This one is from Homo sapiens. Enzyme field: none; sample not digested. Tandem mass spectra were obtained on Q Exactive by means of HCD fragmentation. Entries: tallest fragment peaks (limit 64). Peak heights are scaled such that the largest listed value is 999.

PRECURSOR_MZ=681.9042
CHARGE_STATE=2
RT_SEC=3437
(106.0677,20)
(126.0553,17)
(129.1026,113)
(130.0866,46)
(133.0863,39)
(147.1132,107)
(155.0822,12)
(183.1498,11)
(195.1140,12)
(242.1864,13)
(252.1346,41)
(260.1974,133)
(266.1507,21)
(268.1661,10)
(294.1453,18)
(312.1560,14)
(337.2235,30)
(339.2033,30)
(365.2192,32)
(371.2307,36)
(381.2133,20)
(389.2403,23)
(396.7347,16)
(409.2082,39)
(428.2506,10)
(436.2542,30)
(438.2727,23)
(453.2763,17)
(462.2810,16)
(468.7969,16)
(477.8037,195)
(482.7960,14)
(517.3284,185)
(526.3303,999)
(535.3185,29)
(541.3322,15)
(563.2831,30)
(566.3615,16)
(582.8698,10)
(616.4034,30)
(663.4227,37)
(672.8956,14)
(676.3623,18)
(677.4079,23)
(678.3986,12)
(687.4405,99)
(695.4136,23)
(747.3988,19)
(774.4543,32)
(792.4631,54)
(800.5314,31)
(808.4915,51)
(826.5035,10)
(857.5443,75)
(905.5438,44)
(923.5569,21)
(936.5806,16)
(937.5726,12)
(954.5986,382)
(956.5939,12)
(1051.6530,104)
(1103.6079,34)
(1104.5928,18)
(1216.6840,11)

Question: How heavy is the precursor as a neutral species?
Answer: It is 1361.794 Da, since (m/z − 1.00728) × 2 gives that value.

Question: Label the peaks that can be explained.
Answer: 147.1132 (y1), 260.1974 (y2), 389.2403 (y3), 616.4034 (y5), 687.4405 (y6), 800.5314 (y7), 857.5443 (y8), 954.5986 (y9), 477.8037 (y9 2+), 1051.6530 (y10), 526.3303 (y10 2+), 582.8698 (y11 2+), 312.1560 (b3), 409.2082 (b4), 563.2831 (b6), 676.3623 (b7), 747.3988 (b8), 1103.6079 (b11), 1216.6840 (b12), 129.1026 (y1-H2O), 130.0866 (y1-NH3), 242.1864 (y2-H2O), 371.2307 (y3-H2O), 936.5806 (y9-H2O), 937.5726 (y9-NH3), 468.7969 (y9-H2O 2+), 294.1453 (b3-H2O), 381.2133 (a4), 672.8956 (precursor-H2O 2+), 155.0822 (internal-PG), 195.1140 (internal-PP), 252.1346 (internal-PPG), 268.1661 (internal-PGL), 339.2033 (internal-PGLA), 365.2192 (internal-LPPG), 428.2506 (internal-AVKE), 436.2542 (internal-PPGLA), 438.2727 (internal-PGLAV)

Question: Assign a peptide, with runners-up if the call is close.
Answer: [Gln->pyro-Glu]-QSLPPGLAVKELK
Conf.: confident, 99%

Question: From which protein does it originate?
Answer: Large ribosomal subunit protein eL38 (RPL38, P63173), residues 58 to 70.

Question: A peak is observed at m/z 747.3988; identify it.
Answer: m/z 747.3988 is identified as b8, representing the first 8 residues (QSLPPGLA), charge 1+.

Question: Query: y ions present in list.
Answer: y1, y2, y3, y5, y6, y7, y8, y9, y10 and y11.

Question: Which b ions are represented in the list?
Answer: b3, b4, b6, b7, b8, b11 and b12.